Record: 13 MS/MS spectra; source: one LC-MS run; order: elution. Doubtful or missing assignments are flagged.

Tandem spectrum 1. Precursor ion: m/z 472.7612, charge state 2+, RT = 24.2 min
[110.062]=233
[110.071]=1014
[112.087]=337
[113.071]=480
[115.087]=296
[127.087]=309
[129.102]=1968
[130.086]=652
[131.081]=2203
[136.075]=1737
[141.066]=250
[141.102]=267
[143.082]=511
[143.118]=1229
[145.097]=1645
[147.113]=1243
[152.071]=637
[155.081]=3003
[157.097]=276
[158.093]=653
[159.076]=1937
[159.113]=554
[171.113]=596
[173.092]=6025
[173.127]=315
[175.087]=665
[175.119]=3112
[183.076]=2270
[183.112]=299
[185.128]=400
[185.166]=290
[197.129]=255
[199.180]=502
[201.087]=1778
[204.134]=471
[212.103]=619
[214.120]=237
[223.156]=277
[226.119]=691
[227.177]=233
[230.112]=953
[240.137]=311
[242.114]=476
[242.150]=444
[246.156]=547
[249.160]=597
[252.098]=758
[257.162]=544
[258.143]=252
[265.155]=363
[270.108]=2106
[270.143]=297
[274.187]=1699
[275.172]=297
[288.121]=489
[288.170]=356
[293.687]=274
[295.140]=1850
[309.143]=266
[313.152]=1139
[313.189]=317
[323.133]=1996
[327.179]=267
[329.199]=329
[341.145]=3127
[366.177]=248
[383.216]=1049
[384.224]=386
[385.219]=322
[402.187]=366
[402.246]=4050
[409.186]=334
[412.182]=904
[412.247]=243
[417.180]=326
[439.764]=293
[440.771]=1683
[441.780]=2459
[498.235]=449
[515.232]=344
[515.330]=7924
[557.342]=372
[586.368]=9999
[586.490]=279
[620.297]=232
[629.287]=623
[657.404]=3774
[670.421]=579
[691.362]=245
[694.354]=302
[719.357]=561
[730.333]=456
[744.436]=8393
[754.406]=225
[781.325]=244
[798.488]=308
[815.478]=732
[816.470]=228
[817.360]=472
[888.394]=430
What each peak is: y1 +R 175.119, y2 +V 274.187, y3 +Q 402.246, y4 +L 515.330, y5 +A 586.368, y5++ 293.687, y6 +A 657.404, y7 +S 744.436, y8 +A 815.478, b2 +EA 201.087, b3 +S 288.121, y1-NH3 158.093, y2-NH3 257.162, y3-NH3 385.219, b2-H2O 183.076, b3-H2O 270.108, b4-H2O 341.145, b5-H2O 412.182, a2 173.092, int AA-CO 115.087, int AS-CO 131.081, int AS-H2O 141.066, int AA 143.082, int AS 159.076, int AL 185.128, int ASA-H2O 212.103, int ASA 230.112, int LQ 242.150, int ALQ 313.189, int AALQ 384.224, imm(R-NH3) 112.087
Best candidate: EASAALQVR (very strong)

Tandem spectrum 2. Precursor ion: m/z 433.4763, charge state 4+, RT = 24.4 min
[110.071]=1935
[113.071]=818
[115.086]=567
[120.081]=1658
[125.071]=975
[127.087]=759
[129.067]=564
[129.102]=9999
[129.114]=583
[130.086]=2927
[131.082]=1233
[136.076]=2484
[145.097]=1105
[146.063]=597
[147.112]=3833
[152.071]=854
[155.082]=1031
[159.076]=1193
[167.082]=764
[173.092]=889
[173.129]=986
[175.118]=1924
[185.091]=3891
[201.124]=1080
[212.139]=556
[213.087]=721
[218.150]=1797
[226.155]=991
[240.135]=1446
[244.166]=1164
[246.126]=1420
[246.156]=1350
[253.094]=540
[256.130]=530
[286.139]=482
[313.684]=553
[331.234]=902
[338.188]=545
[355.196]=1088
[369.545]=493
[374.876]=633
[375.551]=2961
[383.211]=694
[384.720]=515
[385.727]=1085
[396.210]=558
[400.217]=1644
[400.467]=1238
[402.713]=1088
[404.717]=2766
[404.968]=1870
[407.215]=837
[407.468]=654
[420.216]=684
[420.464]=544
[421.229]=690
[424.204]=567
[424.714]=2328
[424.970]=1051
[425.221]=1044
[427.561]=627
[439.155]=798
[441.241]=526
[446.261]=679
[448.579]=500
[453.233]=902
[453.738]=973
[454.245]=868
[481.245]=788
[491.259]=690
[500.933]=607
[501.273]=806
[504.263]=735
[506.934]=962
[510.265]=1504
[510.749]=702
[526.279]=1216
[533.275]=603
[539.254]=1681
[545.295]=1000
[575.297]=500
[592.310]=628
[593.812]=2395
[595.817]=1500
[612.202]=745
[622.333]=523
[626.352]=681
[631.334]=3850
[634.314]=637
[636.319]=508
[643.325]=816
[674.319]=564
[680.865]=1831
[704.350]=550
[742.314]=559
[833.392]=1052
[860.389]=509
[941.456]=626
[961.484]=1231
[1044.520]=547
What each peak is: y1 +K 147.112, y2 +A 218.150, y3 +L 331.234, y4 +D 446.261, y5 +E 575.297, y6 +E 704.350, y7 +E 833.392, y8 +K 961.484, y8++ 481.245, y9++ +K 545.295, y10++ +T 595.817, y11++ +A 631.334, y11+++ 421.229, y12++ +V 680.865, y12+++ 454.245, y14+++ +GT 506.934, y15++++ +P 404.717, b2 +DP 213.087, b12++ 643.325, y1-H2O 129.102, y1-NH3 130.086, y2-NH3 201.124, y11-H2O++ 622.333, b9-NH3++ 441.241, b12-H2O++ 634.314, a2 185.091, int PGT 256.130, int PGTV 355.196, y15++++ isotope 404.968
Best candidate: DPGTVATKKEEEDLAK (very strong)

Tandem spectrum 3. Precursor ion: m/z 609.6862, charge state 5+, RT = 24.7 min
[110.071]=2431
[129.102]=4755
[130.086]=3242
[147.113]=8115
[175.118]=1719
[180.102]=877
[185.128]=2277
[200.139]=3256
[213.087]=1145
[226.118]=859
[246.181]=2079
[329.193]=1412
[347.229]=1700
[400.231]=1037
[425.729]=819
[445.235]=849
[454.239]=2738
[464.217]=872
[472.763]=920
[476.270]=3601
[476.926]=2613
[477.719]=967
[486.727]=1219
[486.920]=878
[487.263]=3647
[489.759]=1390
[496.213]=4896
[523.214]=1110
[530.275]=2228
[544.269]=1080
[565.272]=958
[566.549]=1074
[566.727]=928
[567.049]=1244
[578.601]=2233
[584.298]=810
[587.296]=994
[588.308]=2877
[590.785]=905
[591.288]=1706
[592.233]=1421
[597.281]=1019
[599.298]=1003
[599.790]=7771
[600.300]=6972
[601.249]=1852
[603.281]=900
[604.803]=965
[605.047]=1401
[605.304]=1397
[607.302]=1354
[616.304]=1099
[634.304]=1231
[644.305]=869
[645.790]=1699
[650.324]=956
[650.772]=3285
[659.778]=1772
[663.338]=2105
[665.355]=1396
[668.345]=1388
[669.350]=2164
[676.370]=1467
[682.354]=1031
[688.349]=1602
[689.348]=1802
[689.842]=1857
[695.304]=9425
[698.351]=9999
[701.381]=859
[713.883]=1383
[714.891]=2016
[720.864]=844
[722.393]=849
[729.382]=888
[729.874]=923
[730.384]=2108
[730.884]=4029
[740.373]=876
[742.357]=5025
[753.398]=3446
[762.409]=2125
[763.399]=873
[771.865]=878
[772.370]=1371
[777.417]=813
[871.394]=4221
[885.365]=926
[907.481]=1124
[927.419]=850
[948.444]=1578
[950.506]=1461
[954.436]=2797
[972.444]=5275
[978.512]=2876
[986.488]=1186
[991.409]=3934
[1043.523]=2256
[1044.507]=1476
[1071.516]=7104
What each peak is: y1 +K 147.113, y6 663.338, y7 +V 762.409, y13++ 698.351, y14++ +M[Oxidation] 771.865, b9++ 523.214, b10++ +S 566.727, b12++ +SV 659.778, b13++ +A 695.304, y1-H2O 129.102, y1-NH3 130.086, y3-H2O 400.231, y4-H2O 487.263, y11-NH3++ 584.298, y13-H2O++ 689.348, y13-NH3++ 689.842, b4-H2O++ 213.087, b11-H2O++ 601.249, b12-H2O++ 650.772, imm(H) 110.071, y14++ isotope 772.370
Best candidate: TM[Oxidation]HGHDHNVSSVAIM[Oxidation]PNGDHIVSASRDK (strong)

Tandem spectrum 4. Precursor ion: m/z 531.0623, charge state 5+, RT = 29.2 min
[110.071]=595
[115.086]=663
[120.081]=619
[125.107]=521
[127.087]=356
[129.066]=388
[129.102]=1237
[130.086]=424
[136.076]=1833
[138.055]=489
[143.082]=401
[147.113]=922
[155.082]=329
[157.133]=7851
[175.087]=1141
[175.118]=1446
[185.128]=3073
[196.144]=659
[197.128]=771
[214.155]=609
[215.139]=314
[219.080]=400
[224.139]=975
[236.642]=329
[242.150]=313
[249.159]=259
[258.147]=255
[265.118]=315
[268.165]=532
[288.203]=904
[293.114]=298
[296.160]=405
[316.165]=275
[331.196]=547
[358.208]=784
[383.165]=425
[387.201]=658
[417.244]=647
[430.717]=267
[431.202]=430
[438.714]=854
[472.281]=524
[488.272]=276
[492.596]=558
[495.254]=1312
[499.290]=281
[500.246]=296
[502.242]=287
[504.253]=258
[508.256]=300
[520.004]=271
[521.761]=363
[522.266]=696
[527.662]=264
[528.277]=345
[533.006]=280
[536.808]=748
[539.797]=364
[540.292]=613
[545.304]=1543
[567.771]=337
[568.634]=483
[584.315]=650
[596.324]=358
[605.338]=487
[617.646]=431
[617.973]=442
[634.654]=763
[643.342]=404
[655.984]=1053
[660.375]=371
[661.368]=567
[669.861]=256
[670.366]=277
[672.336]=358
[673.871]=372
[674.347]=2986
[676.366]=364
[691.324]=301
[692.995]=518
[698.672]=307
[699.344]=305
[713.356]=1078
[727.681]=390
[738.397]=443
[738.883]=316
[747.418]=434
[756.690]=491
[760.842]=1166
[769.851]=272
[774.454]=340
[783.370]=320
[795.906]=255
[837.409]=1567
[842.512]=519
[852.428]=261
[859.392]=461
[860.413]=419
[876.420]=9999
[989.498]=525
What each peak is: y1 +R 175.118, y2 +I 288.203, y9++ 536.808, y9+++ 358.208, y10++ +H 605.338, y11++ +E 669.861, y12++ +H 738.397, y12+++ 492.596, y13++ +D 795.906, y14+++ +I 568.634, y15+++ +M[Oxidation] 617.646, y16+++ +D 655.984, y17+++ +Q 698.672, y18+++ +S 727.681, y19+++ +S 756.690, b2 +QL 242.150, y10-H2O++ 596.324, b2-H2O 224.139, b3-NH3 296.160, b8-H2O 783.370, a2 214.155, precursor-NH3^5 527.662, imm(H) 110.071, y11++ isotope 670.366
Best candidate: QLAASSQDM[Oxidation]IDHEHPESTRLTIR (very strong)

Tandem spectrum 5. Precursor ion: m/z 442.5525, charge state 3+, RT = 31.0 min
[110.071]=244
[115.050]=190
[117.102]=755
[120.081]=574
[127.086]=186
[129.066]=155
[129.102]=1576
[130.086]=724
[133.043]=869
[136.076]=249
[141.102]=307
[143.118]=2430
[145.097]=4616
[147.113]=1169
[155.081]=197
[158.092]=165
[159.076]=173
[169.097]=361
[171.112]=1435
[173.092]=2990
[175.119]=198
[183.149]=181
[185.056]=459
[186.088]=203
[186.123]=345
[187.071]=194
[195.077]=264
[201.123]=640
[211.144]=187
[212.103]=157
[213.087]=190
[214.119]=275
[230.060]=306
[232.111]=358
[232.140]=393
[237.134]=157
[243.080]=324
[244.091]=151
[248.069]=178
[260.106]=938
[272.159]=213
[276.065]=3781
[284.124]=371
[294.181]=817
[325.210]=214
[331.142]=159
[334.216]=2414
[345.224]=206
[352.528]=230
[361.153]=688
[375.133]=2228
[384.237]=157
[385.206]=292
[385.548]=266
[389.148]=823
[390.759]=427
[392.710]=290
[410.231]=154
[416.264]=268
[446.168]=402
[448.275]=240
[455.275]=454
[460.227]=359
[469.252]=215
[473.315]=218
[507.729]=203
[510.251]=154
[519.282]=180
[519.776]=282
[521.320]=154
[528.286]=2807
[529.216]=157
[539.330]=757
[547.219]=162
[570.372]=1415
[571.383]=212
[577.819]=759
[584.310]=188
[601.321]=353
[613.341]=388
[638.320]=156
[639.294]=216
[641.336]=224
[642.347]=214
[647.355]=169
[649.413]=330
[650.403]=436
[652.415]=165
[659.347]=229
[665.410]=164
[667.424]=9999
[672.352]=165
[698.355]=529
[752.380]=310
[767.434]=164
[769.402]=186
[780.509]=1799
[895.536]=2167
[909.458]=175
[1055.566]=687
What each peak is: y1 +K 147.113, y2 +F 294.181, y4 +TD 510.251, y5 +E 639.294, y6 +L 752.380, y8++ +GK 469.252, b3 +QEM 389.148, b4 +G 446.168, y1-H2O 129.102, y1-NH3 130.086, b9-H2O++ 507.729, a3 361.153, imm(F) 120.081
Best candidate: QEMGKLETDFK (moderate); QMEGKLETDFK (very weak)
The order of two neighbouring residues is in doubt.
Probably co-isolated: TAVC[Carbamidomethyl]DIPPRGLK (3+, m/z 442.91): b2 173.092, b3 272.159, y4 473.315, b5 547.219, y5 570.372, y6 667.424, y7 780.509, y8 895.536, y9 1055.566

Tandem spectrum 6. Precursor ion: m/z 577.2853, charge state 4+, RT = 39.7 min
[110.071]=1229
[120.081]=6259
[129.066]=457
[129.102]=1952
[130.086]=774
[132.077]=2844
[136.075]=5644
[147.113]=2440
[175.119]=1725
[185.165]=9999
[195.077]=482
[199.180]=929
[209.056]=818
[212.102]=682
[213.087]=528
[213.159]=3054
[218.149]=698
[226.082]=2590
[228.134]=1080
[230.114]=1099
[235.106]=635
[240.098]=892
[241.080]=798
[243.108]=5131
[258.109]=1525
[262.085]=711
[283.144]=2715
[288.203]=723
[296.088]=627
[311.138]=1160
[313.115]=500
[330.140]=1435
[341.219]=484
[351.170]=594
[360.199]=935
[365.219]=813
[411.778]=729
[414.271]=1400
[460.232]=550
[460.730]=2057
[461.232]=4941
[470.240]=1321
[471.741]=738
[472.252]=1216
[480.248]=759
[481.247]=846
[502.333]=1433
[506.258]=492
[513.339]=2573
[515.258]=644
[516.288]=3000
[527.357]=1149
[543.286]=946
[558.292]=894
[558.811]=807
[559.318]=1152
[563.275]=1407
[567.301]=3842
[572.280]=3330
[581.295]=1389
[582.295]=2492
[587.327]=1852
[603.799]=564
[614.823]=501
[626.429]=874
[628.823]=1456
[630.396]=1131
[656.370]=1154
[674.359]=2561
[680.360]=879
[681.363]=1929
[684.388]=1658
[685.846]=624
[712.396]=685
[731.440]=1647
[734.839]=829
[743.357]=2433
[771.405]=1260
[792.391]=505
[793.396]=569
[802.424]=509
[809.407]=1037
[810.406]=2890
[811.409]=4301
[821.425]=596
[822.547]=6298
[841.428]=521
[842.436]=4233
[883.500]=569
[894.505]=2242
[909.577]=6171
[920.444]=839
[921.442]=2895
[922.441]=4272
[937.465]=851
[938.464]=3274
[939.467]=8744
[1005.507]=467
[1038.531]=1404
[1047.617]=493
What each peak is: y1 +R 175.119, y3 +AN 360.199, y5 +GV 516.288, y6 +A 587.327, y7 +S 674.359, y8 +F 821.425, y11++ +IND 582.295, b6 712.396, b7 +E 841.428, b8++ +T 471.741, b9++ +S 515.258, b10++ +N 572.280, b11++ +I 628.823, b12++ +N 685.846, b13++ +D 743.357, b9-H2O++ 506.258, b10-H2O++ 563.275, b13-NH3++ 734.839, imm(H) 110.071, imm(F) 120.081
Best candidate: RLTGFHETSNINDFSAGVANR (very strong)

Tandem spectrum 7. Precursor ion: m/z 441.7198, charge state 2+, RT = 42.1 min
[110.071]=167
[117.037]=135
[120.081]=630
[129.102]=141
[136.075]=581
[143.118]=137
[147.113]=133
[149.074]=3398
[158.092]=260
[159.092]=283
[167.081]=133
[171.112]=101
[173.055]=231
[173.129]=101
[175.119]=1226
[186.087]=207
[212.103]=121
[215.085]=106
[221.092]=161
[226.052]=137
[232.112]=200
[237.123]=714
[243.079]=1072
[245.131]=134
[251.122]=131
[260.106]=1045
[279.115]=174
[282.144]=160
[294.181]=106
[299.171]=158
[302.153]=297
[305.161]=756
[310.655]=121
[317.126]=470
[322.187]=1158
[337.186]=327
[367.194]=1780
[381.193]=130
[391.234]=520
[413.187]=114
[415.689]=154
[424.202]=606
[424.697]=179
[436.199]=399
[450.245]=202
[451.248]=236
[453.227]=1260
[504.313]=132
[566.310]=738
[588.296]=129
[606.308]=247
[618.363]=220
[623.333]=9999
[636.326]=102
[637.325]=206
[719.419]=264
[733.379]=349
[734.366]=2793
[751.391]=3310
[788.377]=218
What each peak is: y1 +R 175.119, y2 +F 322.187, y3 +M 453.227, y4 +L 566.310, y5 +G 623.333, y6 +Q 751.391, b2 +MQ 260.106, b3 +G 317.126, y1-NH3 158.092, y2-NH3 305.161, y3-NH3 436.199, y5-NH3 606.308, y6-NH3 734.366, b2-NH3 243.079, b4-NH3 413.187, a2 232.112, int GL-CO 143.118, int GL 171.112, int QG 186.087, int LM 245.131, int MF-CO 251.122, int MF 279.115, int QGL 299.171, int GLM 302.153, imm(F) 120.081
Best candidate: MQGLMFR (very strong)

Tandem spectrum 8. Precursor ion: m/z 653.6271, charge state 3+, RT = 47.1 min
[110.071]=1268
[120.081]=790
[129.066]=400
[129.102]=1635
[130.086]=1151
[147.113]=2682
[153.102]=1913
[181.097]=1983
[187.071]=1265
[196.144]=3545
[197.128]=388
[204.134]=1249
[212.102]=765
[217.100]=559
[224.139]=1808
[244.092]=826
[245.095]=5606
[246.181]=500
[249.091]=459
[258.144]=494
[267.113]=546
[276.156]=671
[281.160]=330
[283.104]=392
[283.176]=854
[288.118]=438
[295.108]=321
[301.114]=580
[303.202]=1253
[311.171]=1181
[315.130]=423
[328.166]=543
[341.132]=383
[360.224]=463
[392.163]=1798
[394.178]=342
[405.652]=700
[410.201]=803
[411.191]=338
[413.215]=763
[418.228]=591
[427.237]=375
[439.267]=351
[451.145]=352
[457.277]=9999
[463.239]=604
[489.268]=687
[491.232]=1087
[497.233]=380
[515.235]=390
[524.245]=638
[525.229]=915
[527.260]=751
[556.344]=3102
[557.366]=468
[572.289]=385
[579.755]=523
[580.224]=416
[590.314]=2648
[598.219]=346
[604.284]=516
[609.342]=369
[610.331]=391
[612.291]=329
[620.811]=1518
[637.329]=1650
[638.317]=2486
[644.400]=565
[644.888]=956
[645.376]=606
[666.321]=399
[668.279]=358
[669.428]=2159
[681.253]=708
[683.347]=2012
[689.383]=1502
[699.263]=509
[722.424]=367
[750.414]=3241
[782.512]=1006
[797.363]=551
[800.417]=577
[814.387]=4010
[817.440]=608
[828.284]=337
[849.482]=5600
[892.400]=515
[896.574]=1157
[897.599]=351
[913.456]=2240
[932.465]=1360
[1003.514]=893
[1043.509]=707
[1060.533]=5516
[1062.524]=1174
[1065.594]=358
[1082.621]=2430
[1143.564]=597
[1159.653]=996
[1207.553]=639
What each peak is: y1 +K 147.113, y2 +G 204.134, y3 +V 303.202, y4 +D 418.228, y5 +A 489.268, y6 +T 590.314, y7 +V 689.383, y8 +Q 817.440, y9 +D 932.465, y10 +A 1003.514, b2 +M[Oxidation]T 249.091, b4 +DS 451.145, b5 +F 598.219, b6 +T 699.263, y1-H2O 129.102, y1-NH3 130.086, y8-NH3 800.417, b6-H2O 681.253, imm(F) 120.081
Best candidate: M[Oxidation]TDSFTEQADQVTADVGK (very strong)

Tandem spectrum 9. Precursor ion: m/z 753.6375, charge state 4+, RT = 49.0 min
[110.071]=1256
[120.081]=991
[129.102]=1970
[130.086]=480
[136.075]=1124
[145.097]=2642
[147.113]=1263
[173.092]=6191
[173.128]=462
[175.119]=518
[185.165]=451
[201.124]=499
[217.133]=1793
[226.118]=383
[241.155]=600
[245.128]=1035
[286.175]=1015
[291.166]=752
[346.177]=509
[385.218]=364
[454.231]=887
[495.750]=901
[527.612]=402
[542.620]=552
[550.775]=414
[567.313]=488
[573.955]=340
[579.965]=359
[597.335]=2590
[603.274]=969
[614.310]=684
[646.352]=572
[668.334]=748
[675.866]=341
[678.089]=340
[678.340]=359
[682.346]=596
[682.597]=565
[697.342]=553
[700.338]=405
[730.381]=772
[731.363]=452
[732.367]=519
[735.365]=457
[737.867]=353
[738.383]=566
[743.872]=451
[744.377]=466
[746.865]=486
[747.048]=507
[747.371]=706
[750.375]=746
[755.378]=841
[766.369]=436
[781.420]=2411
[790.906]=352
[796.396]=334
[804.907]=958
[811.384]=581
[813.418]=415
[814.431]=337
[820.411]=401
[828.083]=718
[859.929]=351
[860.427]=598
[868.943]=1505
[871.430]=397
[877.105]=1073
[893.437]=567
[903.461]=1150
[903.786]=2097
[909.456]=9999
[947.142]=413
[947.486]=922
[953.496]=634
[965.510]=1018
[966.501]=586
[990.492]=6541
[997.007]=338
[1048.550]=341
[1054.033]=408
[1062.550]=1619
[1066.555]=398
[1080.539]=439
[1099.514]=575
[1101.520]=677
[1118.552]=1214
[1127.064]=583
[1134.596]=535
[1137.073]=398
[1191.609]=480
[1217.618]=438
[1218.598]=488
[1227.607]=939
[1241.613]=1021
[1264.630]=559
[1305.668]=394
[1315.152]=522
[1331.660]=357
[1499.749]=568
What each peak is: y1 +K 147.113, y3 +GS 291.166, y4 +Y 454.231, y5 +L 567.313, y6 +Y 730.381, y7 +Y 893.437, y8 +P 990.492, y8++ 495.750, y9 +Q 1118.552, y10 +V 1217.618, y11 +N 1331.660, y13 +PA 1499.749, y13++ 750.375, y14++ +K 814.431, y18++ 1062.550, y19++ +E 1127.064, y21++ +TQ 1241.613, y21+++ 828.083, y22++ +F 1315.152, y22+++ 877.105, y23+++ +P 909.456, y23++++ 682.346, y24+++ +I 947.142, b2 +TA 173.092, b3 +I 286.175, b17++ 947.486, y1-H2O 129.102, y1-NH3 130.086, y9-NH3 1101.520, y9-H2O++ 550.775, y18-NH3++ 1054.033, a2 145.097, int PF-CO 217.133, int PQ 226.118, int PF 245.128, int PFT 346.177, int PFTQE 603.274, int PYYLY 700.338, imm(F) 120.081, imm(Y) 136.075, y23++++ isotope 682.597
Best candidate: TAIPFTQEPQRDKPANVQPYYLYGSK (very strong)

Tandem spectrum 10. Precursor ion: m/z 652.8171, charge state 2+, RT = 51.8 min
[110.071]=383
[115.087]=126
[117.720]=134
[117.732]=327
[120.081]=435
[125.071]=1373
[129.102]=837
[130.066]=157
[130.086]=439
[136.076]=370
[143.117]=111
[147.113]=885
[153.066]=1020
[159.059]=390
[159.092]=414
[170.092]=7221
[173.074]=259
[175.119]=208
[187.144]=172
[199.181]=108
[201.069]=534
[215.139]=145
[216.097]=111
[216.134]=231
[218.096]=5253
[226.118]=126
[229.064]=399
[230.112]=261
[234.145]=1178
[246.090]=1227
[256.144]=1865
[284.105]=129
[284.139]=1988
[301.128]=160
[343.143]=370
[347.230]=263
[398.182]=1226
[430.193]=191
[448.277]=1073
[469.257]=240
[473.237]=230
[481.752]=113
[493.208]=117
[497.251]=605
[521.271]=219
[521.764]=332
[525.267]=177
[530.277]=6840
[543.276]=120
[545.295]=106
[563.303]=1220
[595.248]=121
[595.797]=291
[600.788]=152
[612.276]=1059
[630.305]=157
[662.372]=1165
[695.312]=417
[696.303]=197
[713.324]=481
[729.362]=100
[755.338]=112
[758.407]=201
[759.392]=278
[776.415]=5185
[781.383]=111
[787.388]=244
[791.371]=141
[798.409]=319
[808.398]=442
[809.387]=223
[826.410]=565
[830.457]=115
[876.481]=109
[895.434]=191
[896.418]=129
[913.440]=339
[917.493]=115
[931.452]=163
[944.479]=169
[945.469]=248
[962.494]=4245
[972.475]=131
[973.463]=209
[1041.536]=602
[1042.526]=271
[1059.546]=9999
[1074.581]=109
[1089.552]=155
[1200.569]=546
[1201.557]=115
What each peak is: y1 +K 147.113, y2 +S 234.145, y3 +L 347.230, y4 +T 448.277, y5 +D 563.303, y6 +V 662.372, y7 +N 776.415, y8 +W 962.494, y8++ 481.752, y9 +P 1059.546, y9++ 530.277, y10++ +M 595.797, b2 +NM 246.090, b3 +P 343.143, y1-H2O 129.102, y1-NH3 130.086, y2-H2O 216.134, y5-H2O 545.295, y7-H2O 758.407, y7-NH3 759.392, y8-H2O 944.479, y8-NH3 945.469, y8-NH3++ 473.237, y9-H2O 1041.536, y9-NH3 1042.526, y9-H2O++ 521.271, y9-NH3++ 521.764, b2-NH3 229.064, a2 218.096, int TL-CO 187.144, int TL 215.139, int PW-CO 256.144, int PW 284.139, int WN 301.128, int PWN 398.182, int NVDT 430.193, int PWNV 497.251, int PWNVD 612.276, int PWNVDT 713.324, imm(W) 159.092
Best candidate: NMPWNVDTLSK (very strong)

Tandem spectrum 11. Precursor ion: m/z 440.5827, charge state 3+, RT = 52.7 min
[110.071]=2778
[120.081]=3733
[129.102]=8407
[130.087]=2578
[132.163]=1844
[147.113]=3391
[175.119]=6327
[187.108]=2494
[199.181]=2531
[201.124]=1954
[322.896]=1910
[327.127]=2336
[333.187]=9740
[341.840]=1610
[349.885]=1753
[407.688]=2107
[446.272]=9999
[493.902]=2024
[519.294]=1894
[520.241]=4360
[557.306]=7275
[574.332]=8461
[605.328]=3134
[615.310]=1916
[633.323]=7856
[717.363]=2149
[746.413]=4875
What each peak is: y1 +R 175.119, y3 +AS 333.187, y4 +L 446.272, y5 +Q 574.332, b4 520.241, b5 +L 633.323, b6 +L 746.413, y5-NH3 557.306, b5-H2O 615.310, a5 605.328, imm(F) 120.081
Best candidate: KFDELLQLASR (very strong)

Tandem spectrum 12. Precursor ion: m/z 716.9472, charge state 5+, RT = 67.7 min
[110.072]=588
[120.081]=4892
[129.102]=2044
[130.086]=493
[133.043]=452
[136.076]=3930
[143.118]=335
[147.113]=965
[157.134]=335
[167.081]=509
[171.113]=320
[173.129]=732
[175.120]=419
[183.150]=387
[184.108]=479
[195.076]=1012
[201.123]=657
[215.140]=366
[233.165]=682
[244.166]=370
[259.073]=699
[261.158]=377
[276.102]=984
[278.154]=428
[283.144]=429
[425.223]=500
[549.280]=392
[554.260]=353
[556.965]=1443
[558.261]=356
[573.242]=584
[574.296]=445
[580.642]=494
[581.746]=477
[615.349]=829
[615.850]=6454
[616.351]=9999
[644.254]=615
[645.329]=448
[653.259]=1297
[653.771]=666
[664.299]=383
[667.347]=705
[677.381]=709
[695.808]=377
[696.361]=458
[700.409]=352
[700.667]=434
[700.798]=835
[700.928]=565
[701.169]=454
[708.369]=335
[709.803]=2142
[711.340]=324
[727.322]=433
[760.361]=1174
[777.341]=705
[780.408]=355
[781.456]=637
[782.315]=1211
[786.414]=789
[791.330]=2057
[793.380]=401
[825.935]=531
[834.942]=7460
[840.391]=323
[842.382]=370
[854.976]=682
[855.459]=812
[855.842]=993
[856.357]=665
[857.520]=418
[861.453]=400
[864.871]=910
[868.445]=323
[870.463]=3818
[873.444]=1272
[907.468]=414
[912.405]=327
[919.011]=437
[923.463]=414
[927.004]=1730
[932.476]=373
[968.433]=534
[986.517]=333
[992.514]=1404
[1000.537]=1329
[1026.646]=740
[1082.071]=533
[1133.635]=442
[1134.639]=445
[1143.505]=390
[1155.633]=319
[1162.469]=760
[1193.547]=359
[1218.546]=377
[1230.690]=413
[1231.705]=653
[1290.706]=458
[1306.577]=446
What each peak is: y1 +K 147.113, y2 +M 278.154, y3 +F 425.223, y4 +E 554.260, y5 +I 667.347, y8 +PLD 992.514, y11 +GLK 1290.706, y14++ +SGH 786.414, y15++ +P 834.942, y15+++ 556.965, y16++ +A 870.463, y16+++ 580.642, y17++ +I 927.004, y18++ +F 1000.537, y19++ +Y 1082.071, b2 +QM[Oxidation] 276.102, b9++ 573.242, b10++ +C[Carbamidomethyl] 653.259, b11++ +L 709.803, b12++ +Y 791.330, b13++ +F 864.871, y1-H2O 129.102, y1-NH3 130.086, y15-H2O++ 825.935, y16-H2O++ 861.453, b2-NH3 259.073, b8-NH3 968.433, b10-H2O++ 644.254, b11-H2O++ 700.798, b13-NH3++ 856.357, b14-H2O++ 912.405, int GL-CO 143.118, int GL 171.113, int FI-CO 233.165, int FI 261.158, int PSGHGL 549.280, imm(H) 110.072, imm(F) 120.081, imm(C(cam)) 133.043, imm(Y) 136.076
Best candidate: QM[Oxidation]PDNRVQC[Carbamidomethyl]C[Carbamidomethyl]LYFIAPSGHGLKPLDIEFMK (very strong)

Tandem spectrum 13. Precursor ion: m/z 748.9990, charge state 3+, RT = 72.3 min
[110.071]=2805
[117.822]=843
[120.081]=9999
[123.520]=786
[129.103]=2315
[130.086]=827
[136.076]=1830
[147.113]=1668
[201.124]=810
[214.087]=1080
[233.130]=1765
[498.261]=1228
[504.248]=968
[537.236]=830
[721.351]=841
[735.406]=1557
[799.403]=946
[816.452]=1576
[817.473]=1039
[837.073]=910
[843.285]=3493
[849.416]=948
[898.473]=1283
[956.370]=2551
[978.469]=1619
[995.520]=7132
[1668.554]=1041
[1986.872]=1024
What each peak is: y1 +K 147.113, y6 735.406, y7 +Y 898.473, y8 +P 995.520, y8++ 498.261, b7 843.285, b8 +L 956.370, y1-H2O 129.103, y1-NH3 130.086, int PYFE 537.236, imm(F) 120.081, imm(Y) 136.076
Best candidate: M[Oxidation]SNYDTDLFM[Oxidation]PYFEAIQK (strong)

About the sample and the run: Species in the dataset: Homo sapiens and Mus musculus. Conditions of this sample: strain: C57BL/6; material: cerebellum; genotype: Sacs knockout; extract: whole tissue lysate (8 M urea); method: Orbitrap Exploris 480. Proteins were cut into peptides with trypsin. The fragmentation method was HCD.